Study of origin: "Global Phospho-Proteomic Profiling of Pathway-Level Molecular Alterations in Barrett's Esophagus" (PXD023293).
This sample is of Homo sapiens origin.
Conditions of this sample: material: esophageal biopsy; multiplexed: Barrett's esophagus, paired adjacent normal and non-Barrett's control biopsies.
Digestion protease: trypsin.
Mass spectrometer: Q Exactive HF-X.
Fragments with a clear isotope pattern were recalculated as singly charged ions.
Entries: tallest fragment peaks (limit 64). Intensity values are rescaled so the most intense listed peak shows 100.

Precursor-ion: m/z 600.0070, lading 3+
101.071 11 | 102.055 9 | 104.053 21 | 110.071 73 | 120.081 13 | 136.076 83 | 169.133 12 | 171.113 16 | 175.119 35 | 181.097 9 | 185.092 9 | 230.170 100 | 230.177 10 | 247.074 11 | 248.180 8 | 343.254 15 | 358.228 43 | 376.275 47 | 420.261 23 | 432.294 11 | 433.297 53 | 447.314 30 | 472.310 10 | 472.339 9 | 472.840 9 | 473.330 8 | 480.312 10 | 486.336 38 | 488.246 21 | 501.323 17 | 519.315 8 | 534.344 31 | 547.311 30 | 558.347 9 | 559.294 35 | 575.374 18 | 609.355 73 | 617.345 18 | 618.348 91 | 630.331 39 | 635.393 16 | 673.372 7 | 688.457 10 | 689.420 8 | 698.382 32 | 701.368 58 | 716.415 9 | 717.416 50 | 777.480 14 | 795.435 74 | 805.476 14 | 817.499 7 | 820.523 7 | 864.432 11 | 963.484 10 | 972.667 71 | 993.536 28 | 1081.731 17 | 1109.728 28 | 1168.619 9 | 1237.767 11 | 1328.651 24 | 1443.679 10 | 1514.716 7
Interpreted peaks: 230.17 [whole tag] | 795.44 [y7] | 609.36 [b4] | 358.23 [b1] | 175.12 [y1] | 698.38 [y6] | 993.54 [y9] | 488.25 [y4] | 805.48 [b6] | 777.48 [a6] | 101.07 [Imm-Q] | 102.06 [Imm-E]
Proposed peptide: [+229.1629]-QPPGPVPTPPLPSER
Assignment confidence: 99%
Next best: none found
Formula: C79[13C]4H133N20[15N]O23
Explained intensity: 28%
Bonds covered: 7 of 14
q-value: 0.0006
Protein: ARF GTPase-activating protein GIT1 (GIT1, Q9Y2X7)
Location: 473-487
Residues whose order the peaks leave open: P2-G4, P5-V6, P7-T8, P10-L11, P12-E14